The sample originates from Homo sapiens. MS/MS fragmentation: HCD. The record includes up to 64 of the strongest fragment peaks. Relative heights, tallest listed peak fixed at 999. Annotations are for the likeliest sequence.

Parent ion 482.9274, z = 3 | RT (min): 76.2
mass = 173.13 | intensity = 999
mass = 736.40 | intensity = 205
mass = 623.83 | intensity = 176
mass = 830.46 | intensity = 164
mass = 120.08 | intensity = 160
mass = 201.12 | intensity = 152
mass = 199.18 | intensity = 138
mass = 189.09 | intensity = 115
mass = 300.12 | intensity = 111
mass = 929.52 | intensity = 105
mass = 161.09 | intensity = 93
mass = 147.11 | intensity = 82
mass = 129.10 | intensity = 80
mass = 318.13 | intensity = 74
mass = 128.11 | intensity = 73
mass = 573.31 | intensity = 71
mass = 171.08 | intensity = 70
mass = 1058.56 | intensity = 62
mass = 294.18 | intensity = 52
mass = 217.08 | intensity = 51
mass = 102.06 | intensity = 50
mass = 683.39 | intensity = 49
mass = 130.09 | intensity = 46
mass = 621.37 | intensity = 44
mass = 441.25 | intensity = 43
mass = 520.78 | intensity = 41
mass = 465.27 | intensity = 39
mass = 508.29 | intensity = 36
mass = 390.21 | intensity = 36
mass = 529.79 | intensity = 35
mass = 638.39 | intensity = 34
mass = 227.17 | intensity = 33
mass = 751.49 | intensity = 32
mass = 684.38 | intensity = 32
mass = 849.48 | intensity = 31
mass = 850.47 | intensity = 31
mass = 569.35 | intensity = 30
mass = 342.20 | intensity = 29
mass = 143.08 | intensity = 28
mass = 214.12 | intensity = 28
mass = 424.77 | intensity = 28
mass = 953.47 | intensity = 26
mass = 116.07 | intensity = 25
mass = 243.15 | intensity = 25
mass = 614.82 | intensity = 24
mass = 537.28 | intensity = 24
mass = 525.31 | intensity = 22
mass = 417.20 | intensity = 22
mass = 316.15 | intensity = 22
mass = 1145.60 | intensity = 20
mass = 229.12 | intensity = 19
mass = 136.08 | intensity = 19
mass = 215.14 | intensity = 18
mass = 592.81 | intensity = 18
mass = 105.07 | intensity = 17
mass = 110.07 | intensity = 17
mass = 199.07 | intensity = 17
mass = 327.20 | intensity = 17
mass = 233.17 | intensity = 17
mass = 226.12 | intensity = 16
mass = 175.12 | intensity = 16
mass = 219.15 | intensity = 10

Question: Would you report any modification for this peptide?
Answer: No, nothing to report.

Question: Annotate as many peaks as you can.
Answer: [(102.06, "imm(E)"), (120.08, "imm(F)"), (129.10, "y1-H2O"), (130.09, "y1-NH3"), (147.11, "y1"), (161.09, "internal TS-CO"), (171.08, "internal TS-H2O"), (173.13, "a2"), (189.09, "internal TS"), (199.07, "internal SE-H2O"), (201.12, "b2"), (215.14, "internal IT"), (217.08, "internal SE"), (229.12, "internal EV"), (243.15, "internal NK"), (294.18, "y2"), (300.12, "internal TSE-H2O"), (316.15, "internal SEV"), (318.13, "internal TSE"), (390.21, "internal FNK"), (417.20, "internal TSEV"), (441.25, "y3"), (465.27, "y7^2"), (520.78, "y8-H2O^2"), (529.79, "y8^2"), (537.28, "internal FNKF"), (569.35, "y4"), (573.31, "y9^2"), (614.82, "y10-H2O^2"), (623.83, "y10^2"), (683.39, "y5"), (830.46, "y6"), (929.52, "y7"), (1058.56, "y8"), (1145.60, "y9")]

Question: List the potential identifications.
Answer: SITSEVFNKFFK
Confidence: 0.99

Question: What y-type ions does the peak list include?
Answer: y1, y2, y3, y4, y5, y6, y7, y8, y9 and y10.

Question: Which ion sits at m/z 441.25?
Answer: m/z 441.25: y3, the last 3 residues (FFK), charge 1+.

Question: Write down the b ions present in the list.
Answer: b2.

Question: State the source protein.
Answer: FACT complex subunit SPT16 (SUPT16H, Q9Y5B9), residues 188 to 199.